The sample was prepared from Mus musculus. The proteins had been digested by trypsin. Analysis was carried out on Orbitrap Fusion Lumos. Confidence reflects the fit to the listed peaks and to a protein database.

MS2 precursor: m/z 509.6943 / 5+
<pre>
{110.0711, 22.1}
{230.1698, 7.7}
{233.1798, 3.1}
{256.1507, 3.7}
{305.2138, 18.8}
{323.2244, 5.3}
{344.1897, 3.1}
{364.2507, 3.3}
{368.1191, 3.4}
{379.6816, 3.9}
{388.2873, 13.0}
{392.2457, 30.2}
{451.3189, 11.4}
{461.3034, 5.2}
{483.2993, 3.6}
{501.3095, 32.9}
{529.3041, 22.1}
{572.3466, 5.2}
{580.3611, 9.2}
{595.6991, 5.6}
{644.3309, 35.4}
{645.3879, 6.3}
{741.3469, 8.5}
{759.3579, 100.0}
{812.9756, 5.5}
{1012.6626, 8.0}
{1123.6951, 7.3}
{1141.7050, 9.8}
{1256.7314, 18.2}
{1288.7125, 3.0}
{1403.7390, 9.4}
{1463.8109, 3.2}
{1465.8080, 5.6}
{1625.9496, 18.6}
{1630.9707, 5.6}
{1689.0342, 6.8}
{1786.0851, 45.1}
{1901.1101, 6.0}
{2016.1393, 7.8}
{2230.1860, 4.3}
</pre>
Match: [TMTpro]-SHDDPK[TMTpro]DEK[TMTpro]EK[TMTpro]
Estimated probability: 0.99
Modified residues: a TMTpro tag on the N-terminus, a TMTpro tag on K6, a TMTpro tag on K9 and a TMTpro tag on K11 | Elemental formula: C86[13C]28H186N20[15N]8O35 | Monoisotopic mass: 2543.4338 Da | Explained intensity: 81% | Cleavages seen: 10 of 10 | Organism: Mus musculus | Residues the ladder does not order: none
Marked peaks:
451.32	y_1
580.36	y_2
1012.66	y_3
1141.71	y_4
1256.73	y_5
1689.03	y_6
1786.09	y_7
1901.11	y_8
2016.14	y_9
392.25	b_1
529.30	b_2
644.33	b_3
759.36	b_4
1288.71	b_6
1403.74	b_7
1123.70	y_4-H2O
256.15	b_2-H2O^2
741.35	b_4-H2O
364.25	a_1
501.31	a_2
368.12	internal HDD
645.39	internal DPK[TMTpro]
110.07	immonium H
305.21	intact tag